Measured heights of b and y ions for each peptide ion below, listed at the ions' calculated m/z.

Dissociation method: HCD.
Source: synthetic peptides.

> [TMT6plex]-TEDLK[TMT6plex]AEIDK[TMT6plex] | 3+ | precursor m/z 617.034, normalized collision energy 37
331.218 : 150 (b1); 376.276 : 899 (y1); 460.260 : 180 (b2); 491.303 : 240 (y2); 523.318 : 230 (b5 2+); 558.837 : 180 (b6 2+); 575.287 : 999 (b3); 581.366 : 150 (y6 2+)
604.387 : 310 (y3); 623.358 : 450 (b7 2+); 637.908 : 989 (y7 2+); 679.900 : 140 (b8 2+); 688.371 : 120 (b4); 695.421 : 160 (y8 2+); 733.429 : 200 (y4); 737.414 : 719 (b9 2+)
759.943 : 150 (y9 2+); 804.466 : 320 (y5); 1045.629 : 50 (b5); 1116.667 : 60 (b6); 1161.724 : 20 (y6); 1245.709 : 40 (b7); 1473.820 : 20 (b9)

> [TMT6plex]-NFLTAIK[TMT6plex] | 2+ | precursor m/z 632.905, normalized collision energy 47
344.213 : 999 (b1); 376.276 : 619 (y1); 489.360 : 240 (y2); 491.282 : 649 (b2); 560.397 : 190 (y3); 604.366 : 340 (b3); 661.445 : 170 (y4); 705.413 : 280 (b4)
774.529 : 50 (y5); 776.450 : 140 (b5); 889.534 : 30 (b6); 921.597 : 30 (y6)

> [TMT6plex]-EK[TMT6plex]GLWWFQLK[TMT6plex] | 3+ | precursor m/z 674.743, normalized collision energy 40
358.739 : 60 (b2 2+); 359.213 : 130 (b1); 376.276 : 879 (y1); 387.250 : 360 (b3 2+); 443.792 : 859 (b4 2+); 489.360 : 799 (y2); 536.831 : 999 (b5 2+); 617.418 : 619 (y3)
625.368 : 30 (y7 2+); 629.871 : 360 (b6 2+); 703.405 : 210 (b7 2+); 716.471 : 110 (b2); 764.487 : 839 (y4); 767.435 : 200 (b8 2+); 773.492 : 200 (b3); 832.508 : 70 (y9 2+)
886.576 : 410 (b4); 950.566 : 350 (y5); 1072.656 : 300 (b5); 1136.645 : 100 (y6); 1258.735 : 80 (b6); 1306.751 : 50 (y8)

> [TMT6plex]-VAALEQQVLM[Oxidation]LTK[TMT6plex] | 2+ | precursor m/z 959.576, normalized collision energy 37
329.239 : 779 (b1); 376.276 : 649 (y1); 400.276 : 739 (b2); 471.313 : 999 (b3); 477.323 : 559 (y2); 584.397 : 669 (b4); 590.407 : 410 (y3); 603.360 : 20 (y8 2+)
713.440 : 749 (b5); 737.443 : 120 (y4); 841.498 : 480 (b6); 850.527 : 160 (y5); 949.595 : 80 (y6); 969.557 : 709 (b7); 1068.625 : 619 (b8); 1077.654 : 50 (y7)
1181.709 : 390 (b9); 1205.713 : 70 (y8); 1328.745 : 40 (b10); 1334.755 : 70 (y9); 1441.829 : 30 (b11); 1447.839 : 30 (y10); 1518.876 : 30 (y11); 1542.876 : 20 (b12)
1589.913 : 70 (y12)